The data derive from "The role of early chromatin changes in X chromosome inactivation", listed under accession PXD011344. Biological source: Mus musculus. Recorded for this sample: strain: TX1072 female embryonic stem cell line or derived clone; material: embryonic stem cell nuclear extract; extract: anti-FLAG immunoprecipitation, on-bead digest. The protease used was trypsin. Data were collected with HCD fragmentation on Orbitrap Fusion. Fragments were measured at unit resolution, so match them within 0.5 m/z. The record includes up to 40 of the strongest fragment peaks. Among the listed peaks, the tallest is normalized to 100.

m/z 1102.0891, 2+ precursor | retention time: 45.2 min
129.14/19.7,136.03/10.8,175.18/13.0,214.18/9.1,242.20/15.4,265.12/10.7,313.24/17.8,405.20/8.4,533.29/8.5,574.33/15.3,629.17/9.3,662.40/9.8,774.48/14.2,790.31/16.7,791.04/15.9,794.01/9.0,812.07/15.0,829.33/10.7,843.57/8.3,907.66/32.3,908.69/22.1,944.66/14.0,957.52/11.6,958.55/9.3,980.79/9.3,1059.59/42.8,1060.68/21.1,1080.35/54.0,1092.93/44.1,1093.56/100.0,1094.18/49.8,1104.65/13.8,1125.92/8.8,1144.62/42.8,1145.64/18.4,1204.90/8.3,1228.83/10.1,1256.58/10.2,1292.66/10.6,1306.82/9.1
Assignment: RSTQGVTLTDLQEAEKTIGR
P(correct): 90%
PTMs: none
Chemical formula: C91H159N29O34
Precursor mass error: +1.5 ppm
Bond coverage: 7 of 19
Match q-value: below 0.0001
Protein match: Protein phosphatase 1 regulatory subunit 12A (Ppp1r12a, Q9DBR7)
Residues: 692-711
Protein's organism: Mus musculus
Neutral mass: 2202.164 Da
Order not fixed by the main ion series: R1-S2, T3-L8, L11-E13, A14-E15, K16-G19
Ion assignments:
129.14 a(1)
175.18 y(1)
214.18 y(2)-18
574.33 y(5)
774.48 y(7)
843.57 b(8)
944.66 b(9)
980.79 y(18)^2
1059.59 b(10)
1060.68 b(10) 13C
1092.93 parent-18^2
1144.62 y(10)
1145.64 y(10) 13C